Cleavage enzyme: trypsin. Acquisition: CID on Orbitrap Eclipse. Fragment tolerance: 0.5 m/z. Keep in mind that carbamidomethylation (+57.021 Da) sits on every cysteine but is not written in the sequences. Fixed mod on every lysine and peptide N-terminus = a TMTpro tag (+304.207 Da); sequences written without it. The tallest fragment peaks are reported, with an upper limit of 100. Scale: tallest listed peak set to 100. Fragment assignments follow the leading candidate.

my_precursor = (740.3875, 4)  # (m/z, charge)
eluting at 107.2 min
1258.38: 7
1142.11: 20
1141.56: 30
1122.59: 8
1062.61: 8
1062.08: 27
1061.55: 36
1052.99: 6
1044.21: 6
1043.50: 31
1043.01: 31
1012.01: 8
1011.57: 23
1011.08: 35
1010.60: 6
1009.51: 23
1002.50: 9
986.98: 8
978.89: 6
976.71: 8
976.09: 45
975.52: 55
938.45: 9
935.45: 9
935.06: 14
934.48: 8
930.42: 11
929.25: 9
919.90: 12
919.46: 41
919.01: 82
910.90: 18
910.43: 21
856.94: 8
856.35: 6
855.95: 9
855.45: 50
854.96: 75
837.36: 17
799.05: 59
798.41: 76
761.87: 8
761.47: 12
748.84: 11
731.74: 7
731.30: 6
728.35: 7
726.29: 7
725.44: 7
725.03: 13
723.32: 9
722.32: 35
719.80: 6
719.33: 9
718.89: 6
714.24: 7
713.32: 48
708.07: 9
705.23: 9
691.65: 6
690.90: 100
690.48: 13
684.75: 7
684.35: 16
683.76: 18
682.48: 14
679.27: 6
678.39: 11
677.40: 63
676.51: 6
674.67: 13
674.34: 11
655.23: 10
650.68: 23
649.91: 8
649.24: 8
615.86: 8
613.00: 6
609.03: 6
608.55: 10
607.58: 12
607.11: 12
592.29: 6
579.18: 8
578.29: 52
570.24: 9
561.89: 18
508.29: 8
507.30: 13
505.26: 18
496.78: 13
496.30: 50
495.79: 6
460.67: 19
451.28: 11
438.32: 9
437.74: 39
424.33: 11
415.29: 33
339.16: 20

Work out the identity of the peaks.
437.74 y7²⁺, 615.86 y10²⁺ +LQD, 684.35 y11²⁺ +H, 748.84 y12²⁺ +E, 798.41 y13²⁺ +V, 854.96 y14²⁺ +I, 919.01 y15²⁺ +Q, 975.52 y16²⁺ +L, 1011.08 y17²⁺ +A, 674.67 y17³⁺, 1061.55 y18²⁺ +T, 1141.56 y19²⁺ +C, 507.30 b2 +SD, 578.29 b3 +A, 677.40 b4 +V, 837.36 b5 +C, 938.45 b6 +T, 1009.51 b7 +A, 1122.59 b8 +L, 1043.50 b16²⁺, 1258.38 b20²⁺, 579.18 b3 isotope, 678.39 b4 isotope, 1010.60 b7 isotope

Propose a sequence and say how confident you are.
#1 SDAVCTALQIVEHLQDVSEDLRR, very high, 99%

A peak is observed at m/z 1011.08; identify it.
Ion y17²⁺ is the peak at m/z 1011.08: the last 17 residues (ALQIVEHLQDVSEDLRR), charge 2+.

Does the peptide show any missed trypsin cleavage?
Count: 1. Location: after R22.

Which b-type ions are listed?
b2, b3, b4, b5, b6, b7, b8, b16 and b20.

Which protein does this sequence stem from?
Phytoene synthase (KY5_7133, A0A291QKC6), residues 169 to 191.